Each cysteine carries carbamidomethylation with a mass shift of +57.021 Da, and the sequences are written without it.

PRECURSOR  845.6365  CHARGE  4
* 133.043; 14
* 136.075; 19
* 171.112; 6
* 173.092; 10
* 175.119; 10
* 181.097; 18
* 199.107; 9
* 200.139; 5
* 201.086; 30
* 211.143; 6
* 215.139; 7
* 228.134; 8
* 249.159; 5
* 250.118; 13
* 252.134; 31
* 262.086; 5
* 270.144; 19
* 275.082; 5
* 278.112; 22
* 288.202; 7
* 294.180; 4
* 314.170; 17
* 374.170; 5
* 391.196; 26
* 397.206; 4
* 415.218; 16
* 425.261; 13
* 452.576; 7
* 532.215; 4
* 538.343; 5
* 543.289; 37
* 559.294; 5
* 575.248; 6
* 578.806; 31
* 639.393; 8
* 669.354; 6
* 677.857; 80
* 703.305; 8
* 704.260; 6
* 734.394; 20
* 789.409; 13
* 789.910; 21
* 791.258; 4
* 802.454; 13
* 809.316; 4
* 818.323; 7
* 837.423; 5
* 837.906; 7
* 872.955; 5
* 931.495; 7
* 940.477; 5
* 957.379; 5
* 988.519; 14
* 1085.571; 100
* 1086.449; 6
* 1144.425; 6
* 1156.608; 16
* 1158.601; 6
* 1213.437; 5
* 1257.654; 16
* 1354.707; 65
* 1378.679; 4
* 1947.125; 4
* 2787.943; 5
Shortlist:
- AEITCQDNGDGSCNINYLPTAPGEYTIHIR, 99%
Formula: C142H219N41O51S2
Calculated monoisotopic mass: 3378.5245 Da
Error: -2.2 ppm
Backbone bonds with an ion: 19 of 29
Protein match: Filamin-A-like (LOC116305872, A0A6P8IWE9)
Peak labels:
1085.571	y_9
677.857	y_12(2+)
1354.707	y_12
543.289	y_9(2+)
578.806	y_10(2+)
252.134	int PTA-H2O
201.086	b_2
391.196	int INY
278.112	int NY
734.394	y_13(2+)
270.144	int PTA
136.075	imm. Y
181.097	int PT-H2O
314.170	b_3
1156.608	y_10
415.218	b_4
1257.654	y_11
133.043	imm. C(cam)
988.519	y_8
802.454	y_6
250.118	int NY-CO
425.261	y_3
173.092	a_2
175.119	y_1
199.107	int PT
639.393	y_5
703.305	b_6
228.134	int NI
215.139	int IT
288.202	y_2
931.495	y_7
575.248	b_5
171.112	int PT-CO
211.143	int LP
1144.425	b_11-NH3
262.086	int TC
538.343	y_4
275.082	int CN
872.955	y_15(2+)
200.139	int NI-CO
397.206	b_4-H2O

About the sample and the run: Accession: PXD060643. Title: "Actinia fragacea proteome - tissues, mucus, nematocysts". This sample is of Actinia fragacea origin. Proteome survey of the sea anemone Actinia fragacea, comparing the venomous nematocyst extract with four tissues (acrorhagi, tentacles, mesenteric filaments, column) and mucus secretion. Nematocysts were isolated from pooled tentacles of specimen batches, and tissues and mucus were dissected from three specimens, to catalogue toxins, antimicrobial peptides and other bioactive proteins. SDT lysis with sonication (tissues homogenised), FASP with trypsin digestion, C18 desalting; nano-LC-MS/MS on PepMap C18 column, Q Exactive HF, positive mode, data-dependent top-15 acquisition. Cleaved with trypsin. Mass spectrometer: Q Exactive HF.